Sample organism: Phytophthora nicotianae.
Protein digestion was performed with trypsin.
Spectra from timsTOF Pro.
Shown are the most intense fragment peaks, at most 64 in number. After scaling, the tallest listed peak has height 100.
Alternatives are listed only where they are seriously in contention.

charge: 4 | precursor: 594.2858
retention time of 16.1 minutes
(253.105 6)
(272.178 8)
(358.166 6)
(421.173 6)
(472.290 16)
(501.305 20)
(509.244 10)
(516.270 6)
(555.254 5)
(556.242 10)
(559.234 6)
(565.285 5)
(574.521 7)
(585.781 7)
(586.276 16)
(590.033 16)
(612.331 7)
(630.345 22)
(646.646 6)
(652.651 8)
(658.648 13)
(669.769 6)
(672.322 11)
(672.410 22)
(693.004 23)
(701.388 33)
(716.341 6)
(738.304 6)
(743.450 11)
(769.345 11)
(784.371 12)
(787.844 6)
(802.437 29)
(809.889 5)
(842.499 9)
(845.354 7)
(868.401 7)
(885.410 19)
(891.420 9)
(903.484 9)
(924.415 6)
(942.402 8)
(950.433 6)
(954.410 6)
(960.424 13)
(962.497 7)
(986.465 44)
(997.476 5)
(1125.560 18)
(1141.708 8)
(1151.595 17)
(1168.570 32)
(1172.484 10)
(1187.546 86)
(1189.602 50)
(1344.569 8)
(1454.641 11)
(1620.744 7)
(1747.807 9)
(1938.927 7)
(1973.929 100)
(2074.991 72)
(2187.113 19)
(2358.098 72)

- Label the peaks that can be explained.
  1973.929 -> y17; 2074.991 -> y18; 701.388 -> y6; 802.437 -> y7; 630.345 -> y5; 501.305 -> y4; 885.410 -> b7; 590.033 -> prec-NH3⁴⁺; 658.648 -> y17³⁺; 1454.641 -> b12-NH3; 672.322 -> y12-H2O²⁺; 903.484 -> y8; 1747.807 -> y15; 272.178 -> a2; 612.331 -> y5-H2O; 809.889 -> y14²⁺

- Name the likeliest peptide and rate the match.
  WLTPEEEKAEEETTAEPEKK
Chance of being right: 99%

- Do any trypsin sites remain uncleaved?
  Yes: after K8 and K19 (2 in all).

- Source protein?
  Glutathione peroxidase (L915_00132, W2JYD6), residues 67 to 86.

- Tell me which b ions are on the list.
  b7.

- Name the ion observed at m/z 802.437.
  You are looking at y7 at m/z 802.437, which corresponds to the last 7 residues (TAEPEKK), charge 1+.